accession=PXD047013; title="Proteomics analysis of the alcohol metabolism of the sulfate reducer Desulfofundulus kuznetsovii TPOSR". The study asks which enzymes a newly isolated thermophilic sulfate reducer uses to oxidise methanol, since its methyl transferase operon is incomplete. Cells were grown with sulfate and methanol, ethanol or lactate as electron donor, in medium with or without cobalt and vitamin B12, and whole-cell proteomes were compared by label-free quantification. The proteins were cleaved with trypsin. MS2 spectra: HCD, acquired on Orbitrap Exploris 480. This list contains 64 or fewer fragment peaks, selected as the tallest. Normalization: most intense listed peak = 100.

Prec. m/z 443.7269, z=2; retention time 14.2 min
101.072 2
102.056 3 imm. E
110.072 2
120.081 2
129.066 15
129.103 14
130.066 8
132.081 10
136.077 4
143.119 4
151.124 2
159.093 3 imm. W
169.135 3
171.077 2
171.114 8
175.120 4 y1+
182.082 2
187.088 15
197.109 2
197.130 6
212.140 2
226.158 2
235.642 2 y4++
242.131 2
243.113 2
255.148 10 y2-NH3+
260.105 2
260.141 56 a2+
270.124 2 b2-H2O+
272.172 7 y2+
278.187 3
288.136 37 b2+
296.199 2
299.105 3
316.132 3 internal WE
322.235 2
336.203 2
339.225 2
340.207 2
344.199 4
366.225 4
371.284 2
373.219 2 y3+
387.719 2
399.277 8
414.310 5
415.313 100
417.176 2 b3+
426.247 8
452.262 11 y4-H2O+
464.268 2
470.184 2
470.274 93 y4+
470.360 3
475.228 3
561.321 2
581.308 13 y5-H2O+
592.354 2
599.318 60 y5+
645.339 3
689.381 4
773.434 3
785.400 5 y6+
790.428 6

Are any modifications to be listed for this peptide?
No.

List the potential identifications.
TWEPTPR
Chance of being right: 0.99
Other candidates: -

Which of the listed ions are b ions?
b2 and b3.

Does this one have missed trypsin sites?
No missed cleavages.

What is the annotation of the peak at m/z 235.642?
The peak at m/z 235.642 belongs to y4++, i.e. the last 4 residues (PTPR), charge 2+.